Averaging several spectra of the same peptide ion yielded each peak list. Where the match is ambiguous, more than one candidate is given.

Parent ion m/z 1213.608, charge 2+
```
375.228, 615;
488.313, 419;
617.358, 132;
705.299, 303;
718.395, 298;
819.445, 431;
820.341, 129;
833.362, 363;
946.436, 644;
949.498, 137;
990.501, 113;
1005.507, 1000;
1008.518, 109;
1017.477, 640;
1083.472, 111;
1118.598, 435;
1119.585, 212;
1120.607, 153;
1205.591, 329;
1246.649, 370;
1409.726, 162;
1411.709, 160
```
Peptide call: VVFDEDQLAYQIGETTEILSR (prob. 0.99)
Elemental formula: C107H168N26O38
Cleavages seen: 12 of 20
Peak annotations: 375.228 -> y3; 488.313 -> y4; 617.358 -> y5; 705.299 -> b6; 718.395 -> y6; 819.445 -> y7; 833.362 -> b7; 946.436 -> b8; 1005.507 -> y9; 1017.477 -> b9; 1118.598 -> y10; 1119.585 -> y10 isotope; 1120.607 -> y10 2nd isotope; 1246.649 -> y11; 1409.726 -> y12

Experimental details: Taxonomy: Zea mays. Fragmented by CID.